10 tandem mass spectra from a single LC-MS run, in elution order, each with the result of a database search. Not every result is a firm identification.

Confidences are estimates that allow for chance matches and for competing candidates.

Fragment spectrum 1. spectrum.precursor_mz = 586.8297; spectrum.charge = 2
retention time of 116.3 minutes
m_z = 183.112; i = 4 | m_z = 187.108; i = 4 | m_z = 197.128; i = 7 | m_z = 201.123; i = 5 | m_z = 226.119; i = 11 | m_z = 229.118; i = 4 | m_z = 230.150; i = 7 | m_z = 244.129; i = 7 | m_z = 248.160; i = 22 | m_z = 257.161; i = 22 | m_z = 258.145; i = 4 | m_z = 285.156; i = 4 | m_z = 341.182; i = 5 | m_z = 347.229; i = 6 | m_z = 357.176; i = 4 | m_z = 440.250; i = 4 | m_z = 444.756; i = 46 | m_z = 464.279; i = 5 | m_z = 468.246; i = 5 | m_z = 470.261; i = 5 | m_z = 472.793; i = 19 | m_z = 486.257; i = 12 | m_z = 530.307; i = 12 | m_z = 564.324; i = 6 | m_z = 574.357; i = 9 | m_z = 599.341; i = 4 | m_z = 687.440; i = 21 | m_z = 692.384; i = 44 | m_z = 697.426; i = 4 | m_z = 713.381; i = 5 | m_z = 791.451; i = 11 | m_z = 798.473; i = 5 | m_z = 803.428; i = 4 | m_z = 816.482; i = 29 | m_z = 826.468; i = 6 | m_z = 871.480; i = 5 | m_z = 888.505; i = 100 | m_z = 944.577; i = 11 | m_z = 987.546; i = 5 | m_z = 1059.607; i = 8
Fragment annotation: 564.32 is y5, 692.38 is y7, 791.45 is y8, 888.51 is y9, 444.76 is y9++, 285.16 is b4, 871.48 is y9-NH3, 257.16 is a4, 197.13 is internal PV
First choice: GGGLPVGAFGGKR (confidence 0.90)

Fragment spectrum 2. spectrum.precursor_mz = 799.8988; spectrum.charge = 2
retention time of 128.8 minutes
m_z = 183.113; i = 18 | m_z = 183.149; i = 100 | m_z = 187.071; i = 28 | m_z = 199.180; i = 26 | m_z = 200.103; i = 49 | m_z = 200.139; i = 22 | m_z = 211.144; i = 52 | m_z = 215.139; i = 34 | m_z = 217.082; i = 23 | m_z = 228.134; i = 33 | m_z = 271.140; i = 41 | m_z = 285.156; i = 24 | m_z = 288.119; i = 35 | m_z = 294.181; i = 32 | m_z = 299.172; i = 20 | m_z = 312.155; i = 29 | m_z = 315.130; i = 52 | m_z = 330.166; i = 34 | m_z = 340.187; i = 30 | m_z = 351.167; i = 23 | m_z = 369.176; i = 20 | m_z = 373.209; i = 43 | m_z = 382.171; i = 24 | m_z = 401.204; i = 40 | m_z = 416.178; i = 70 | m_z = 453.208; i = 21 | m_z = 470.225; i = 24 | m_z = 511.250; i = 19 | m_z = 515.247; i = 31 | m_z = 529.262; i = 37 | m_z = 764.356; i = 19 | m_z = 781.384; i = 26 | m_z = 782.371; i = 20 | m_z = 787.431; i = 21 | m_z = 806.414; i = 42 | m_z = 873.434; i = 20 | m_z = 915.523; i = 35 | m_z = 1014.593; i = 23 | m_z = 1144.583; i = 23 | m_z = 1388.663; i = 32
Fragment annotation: 294.18 is y2, 873.43 is y7, 1144.58 is y10, 1388.66 is y12, 211.14 is b2, 340.19 is b3, 183.15 is a2, 312.16 is internal LTD-H2O, 330.17 is internal LTD, 373.21 is internal GTLT
First choice: PLEDGTLTDYTVFK (confidence 0.65) / anything else (confidence 0.35)

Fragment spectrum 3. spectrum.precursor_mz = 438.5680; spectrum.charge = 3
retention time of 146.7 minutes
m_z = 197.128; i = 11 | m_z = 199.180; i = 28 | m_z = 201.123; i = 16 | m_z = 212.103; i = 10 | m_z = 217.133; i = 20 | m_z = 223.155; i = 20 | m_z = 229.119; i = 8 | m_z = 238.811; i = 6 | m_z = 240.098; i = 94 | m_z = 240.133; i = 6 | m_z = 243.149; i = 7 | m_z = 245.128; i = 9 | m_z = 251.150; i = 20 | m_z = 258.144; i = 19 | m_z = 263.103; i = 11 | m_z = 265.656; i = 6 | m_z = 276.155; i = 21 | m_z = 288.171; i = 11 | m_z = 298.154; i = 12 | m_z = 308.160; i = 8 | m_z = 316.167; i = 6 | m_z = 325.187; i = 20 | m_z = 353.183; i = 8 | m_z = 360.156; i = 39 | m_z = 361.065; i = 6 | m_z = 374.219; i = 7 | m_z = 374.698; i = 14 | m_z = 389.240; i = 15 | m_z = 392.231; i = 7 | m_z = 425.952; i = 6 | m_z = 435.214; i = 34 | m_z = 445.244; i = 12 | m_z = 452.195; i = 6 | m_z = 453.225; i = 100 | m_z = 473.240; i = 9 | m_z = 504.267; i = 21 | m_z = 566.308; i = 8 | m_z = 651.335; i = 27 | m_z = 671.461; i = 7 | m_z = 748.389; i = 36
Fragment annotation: 276.16 is y2, 389.24 is y3, 504.27 is y4, 651.34 is y5, 748.39 is y6, 374.70 is y6++, 316.17 is b2, 453.23 is b3, 566.31 is b4, 258.14 is y2-H2O, 298.15 is b2-H2O, 435.21 is b3-H2O, 288.17 is a2, 201.12 is internal DL-CO, 217.13 is internal PF-CO, 223.16 is internal LH-CO, 229.12 is internal DL, 245.13 is internal PF, 251.15 is internal LH, 263.10 is internal FD, 360.16 is internal PFD, 473.24 is internal IPFD
First choice: W(ox)LHIPFDLEK (confidence 0.70) / anything else (confidence 0.30)

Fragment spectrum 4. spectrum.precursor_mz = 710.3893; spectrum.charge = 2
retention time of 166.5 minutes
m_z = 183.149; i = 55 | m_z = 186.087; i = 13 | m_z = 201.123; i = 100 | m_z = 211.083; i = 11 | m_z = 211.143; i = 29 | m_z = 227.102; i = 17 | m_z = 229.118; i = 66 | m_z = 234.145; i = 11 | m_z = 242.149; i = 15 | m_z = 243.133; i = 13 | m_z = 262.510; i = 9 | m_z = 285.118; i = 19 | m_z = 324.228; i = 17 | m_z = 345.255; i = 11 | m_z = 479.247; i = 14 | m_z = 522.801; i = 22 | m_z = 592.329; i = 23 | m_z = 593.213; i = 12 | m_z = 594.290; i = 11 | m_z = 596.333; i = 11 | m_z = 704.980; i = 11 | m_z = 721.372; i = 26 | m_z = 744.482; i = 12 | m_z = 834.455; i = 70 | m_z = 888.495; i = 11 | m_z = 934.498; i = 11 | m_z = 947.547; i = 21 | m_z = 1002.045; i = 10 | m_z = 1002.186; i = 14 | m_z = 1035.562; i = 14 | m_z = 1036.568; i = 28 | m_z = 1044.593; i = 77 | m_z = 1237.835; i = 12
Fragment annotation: 234.15 is y2, 479.25 is y5, 592.33 is y6, 721.37 is y7, 834.46 is y8, 947.55 is y9, 1044.59 is y10, 522.80 is y10++, 596.33 is y11++, 229.12 is b2, 201.12 is a2, 183.15 is internal PI-CO, 211.14 is internal PI, 243.13 is internal IE, 324.23 is internal PII
First choice: DLFPIIELGTSSK (confidence 0.99)

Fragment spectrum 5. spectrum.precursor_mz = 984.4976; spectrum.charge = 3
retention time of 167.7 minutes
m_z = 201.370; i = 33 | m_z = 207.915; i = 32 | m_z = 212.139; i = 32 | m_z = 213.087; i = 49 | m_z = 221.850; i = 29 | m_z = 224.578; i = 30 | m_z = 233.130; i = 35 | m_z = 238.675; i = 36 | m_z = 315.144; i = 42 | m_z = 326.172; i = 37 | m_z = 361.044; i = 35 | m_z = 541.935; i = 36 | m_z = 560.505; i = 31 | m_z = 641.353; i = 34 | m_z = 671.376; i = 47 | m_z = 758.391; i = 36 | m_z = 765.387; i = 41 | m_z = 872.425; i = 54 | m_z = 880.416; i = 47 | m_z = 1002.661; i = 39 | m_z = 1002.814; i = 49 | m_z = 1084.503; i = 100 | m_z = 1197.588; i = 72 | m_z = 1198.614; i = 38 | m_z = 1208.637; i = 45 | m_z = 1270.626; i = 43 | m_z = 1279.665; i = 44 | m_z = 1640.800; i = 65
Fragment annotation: 765.39 is y7, 880.42 is y8, 1640.80 is y14, 758.39 is b6, 872.43 is b7, 1084.50 is b9, 1197.59 is b10, 326.17 is internal PDL
First choice: KVWQTDNPDLIIQEFKDDATAFNNK at M+1 (confidence 0.90)

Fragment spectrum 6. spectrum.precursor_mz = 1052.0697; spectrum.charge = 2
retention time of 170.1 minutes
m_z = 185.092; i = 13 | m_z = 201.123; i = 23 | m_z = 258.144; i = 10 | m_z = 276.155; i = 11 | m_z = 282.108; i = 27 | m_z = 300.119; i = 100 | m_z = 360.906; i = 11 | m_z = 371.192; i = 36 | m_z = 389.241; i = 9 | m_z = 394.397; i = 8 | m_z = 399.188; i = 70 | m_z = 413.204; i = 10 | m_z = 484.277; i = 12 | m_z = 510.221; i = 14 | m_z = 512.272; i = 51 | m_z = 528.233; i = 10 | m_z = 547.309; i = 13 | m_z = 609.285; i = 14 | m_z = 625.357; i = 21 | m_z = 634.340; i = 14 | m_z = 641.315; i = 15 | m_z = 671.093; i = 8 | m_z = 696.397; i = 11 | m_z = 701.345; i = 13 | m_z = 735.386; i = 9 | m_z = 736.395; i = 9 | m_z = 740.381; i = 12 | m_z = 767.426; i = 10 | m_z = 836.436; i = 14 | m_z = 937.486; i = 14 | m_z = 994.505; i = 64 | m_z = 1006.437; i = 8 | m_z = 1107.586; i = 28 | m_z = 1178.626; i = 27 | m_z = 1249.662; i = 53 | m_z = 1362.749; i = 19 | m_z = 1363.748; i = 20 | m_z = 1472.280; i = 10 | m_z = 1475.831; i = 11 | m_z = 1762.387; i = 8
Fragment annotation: 276.16 is y2, 389.24 is y3, 547.31 is y5, 634.34 is y6, 735.39 is y7, 836.44 is y8, 937.49 is y9, 994.51 is y10, 1107.59 is y11, 1178.63 is y12, 1249.66 is y13, 1362.75 is y14, 1475.83 is y15, 413.20 is b4, 528.23 is b5, 740.38 is b7, 258.14 is y2-H2O, 510.22 is b5-H2O, 609.29 is b6-H2O, 201.12 is a2, 185.09 is internal PS, 282.11 is internal PSD-H2O, 300.12 is internal PSD, 399.19 is internal VPSD, 512.27 is internal PSDVL, 625.36 is internal PSDVLI, 736.40 is y7 13C, 1363.75 is y14 13C
First choice: EVPSDVLIAAIGTTTSSALEK at M+1 (confidence 0.99)

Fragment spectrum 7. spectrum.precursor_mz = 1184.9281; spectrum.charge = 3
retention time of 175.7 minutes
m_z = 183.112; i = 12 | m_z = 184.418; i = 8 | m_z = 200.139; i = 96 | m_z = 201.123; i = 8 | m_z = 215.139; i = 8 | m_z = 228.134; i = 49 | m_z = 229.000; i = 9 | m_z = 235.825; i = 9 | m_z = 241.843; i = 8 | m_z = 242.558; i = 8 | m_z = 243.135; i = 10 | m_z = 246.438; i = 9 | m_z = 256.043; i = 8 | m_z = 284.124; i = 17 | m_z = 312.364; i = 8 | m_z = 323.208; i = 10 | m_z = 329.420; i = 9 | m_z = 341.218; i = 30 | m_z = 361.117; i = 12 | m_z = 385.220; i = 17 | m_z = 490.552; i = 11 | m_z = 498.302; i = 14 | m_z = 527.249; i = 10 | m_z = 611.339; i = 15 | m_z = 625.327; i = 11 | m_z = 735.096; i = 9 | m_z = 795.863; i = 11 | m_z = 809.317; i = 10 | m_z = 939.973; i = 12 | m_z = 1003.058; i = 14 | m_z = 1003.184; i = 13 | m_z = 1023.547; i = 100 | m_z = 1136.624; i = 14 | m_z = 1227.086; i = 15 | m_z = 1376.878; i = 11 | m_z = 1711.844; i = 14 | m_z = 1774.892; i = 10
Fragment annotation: 385.22 is y3, 498.30 is y4, 1023.55 is y9, 1136.62 is y10, 1711.84 is y15, 1227.09 is y22++, 228.13 is b2, 341.22 is b3, 323.21 is b3-H2O, 625.33 is b6-H2O, 200.14 is a2, 183.11 is internal LS-H2O, 201.12 is internal LS, 215.14 is internal TI, 243.14 is internal IE, 284.12 is internal PGE
First choice: NLLSNTIEITSQNHGFAVEMESLPGELELTHK at M+1 (confidence 0.90)

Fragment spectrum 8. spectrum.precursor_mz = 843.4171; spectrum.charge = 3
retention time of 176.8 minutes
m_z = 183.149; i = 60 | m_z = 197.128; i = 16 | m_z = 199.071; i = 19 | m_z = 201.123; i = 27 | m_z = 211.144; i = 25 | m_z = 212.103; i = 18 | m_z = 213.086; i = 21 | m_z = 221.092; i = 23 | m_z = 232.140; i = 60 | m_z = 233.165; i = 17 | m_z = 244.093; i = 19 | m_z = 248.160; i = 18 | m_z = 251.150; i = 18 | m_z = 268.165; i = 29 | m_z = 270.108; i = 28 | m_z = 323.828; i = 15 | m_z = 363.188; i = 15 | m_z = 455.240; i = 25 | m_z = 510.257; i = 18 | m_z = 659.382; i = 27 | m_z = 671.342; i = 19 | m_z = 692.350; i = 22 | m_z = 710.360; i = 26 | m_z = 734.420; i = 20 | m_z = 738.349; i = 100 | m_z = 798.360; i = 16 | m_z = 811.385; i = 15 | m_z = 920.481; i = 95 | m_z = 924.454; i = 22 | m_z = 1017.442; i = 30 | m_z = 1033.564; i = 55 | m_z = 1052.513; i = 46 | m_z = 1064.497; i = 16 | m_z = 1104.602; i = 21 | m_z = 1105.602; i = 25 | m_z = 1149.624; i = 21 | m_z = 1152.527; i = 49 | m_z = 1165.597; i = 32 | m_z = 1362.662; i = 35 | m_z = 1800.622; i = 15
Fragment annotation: 363.19 is y3, 510.26 is y4, 738.35 is y6, 1152.53 is y10, 1362.66 is y12, 251.15 is b2, 455.24 is b4, 710.36 is b7, 924.45 is b9, 1052.51 is b10, 1165.60 is b11, 692.35 is b7-H2O, 268.17 is internal PIG
First choice: HLGFPASVDQLPIGEIDPMFSEK at M+1 (confidence 0.90)

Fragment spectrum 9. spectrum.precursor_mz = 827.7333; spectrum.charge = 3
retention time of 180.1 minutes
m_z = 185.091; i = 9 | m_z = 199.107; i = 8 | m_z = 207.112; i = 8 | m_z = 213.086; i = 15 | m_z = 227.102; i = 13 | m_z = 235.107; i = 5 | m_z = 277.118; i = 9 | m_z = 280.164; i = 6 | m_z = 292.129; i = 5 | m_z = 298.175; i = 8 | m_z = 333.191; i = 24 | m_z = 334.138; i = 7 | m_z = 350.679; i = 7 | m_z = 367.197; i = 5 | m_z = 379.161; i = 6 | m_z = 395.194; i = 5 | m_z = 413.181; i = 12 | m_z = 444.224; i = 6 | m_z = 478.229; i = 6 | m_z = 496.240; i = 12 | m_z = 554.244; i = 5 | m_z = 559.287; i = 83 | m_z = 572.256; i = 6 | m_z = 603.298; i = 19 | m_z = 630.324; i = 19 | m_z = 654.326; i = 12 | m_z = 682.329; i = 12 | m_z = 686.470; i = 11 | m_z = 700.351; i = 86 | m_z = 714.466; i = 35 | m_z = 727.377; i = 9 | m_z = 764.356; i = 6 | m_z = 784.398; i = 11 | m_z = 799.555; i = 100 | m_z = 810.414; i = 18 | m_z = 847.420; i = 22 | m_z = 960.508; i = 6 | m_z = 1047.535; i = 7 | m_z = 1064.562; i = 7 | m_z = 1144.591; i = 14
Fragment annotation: 603.30 is y5, 700.35 is y6, 350.68 is y6++, 847.42 is y7, 960.51 is y8, 1047.54 is y9, 1144.59 is y10, 235.11 is b2, 292.13 is b3, 810.41 is y15-H2O++, 207.11 is a2, 280.16 is internal PSL-H2O, 298.18 is internal PSL, 334.14 is internal GFE, 478.23 is internal PAPDP, 554.24 is internal PPETE
First choice: SFGFEFELPAPDPSLFPPETEK (confidence 0.90)

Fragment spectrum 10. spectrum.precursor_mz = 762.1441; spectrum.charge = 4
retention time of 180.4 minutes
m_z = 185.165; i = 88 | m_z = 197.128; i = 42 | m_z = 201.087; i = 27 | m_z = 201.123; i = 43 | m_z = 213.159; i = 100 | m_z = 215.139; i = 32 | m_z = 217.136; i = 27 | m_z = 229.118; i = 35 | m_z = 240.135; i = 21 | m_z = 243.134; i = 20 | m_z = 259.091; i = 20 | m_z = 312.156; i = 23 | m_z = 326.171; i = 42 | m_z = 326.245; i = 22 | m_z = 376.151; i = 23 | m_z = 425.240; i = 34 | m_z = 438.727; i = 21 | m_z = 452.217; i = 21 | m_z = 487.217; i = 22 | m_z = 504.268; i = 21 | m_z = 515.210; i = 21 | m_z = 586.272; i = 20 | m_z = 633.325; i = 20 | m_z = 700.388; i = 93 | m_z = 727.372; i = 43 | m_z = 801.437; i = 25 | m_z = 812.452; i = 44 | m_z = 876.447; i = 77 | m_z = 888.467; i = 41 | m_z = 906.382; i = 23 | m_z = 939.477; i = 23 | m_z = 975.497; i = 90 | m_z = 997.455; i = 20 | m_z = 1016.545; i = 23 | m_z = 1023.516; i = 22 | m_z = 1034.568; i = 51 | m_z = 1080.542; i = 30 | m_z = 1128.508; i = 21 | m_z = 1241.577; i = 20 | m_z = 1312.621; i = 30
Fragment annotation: 504.27 is y4, 700.39 is y6, 801.44 is y7, 888.47 is y8, 975.50 is y9, 213.16 is b2, 326.25 is b3, 727.37 is b14++, 185.17 is a2, 326.17 is internal PVE, 425.24 is internal PVEV
First choice: VLIMSTDVAHSLADAFGVELSSTPVEVEK at M+1 (confidence 0.90)

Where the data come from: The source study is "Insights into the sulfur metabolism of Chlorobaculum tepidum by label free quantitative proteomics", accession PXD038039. The sample under study is from Chlorobaculum tepidum TLS. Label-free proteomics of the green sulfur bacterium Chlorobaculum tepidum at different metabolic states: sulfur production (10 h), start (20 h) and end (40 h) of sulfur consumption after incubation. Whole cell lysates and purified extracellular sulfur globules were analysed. Recorded for this sample: material: whole cell lysate; time: 40 hours post incubation. Proteolysis was carried out with trypsin. Fragmentation was carried out by HCD.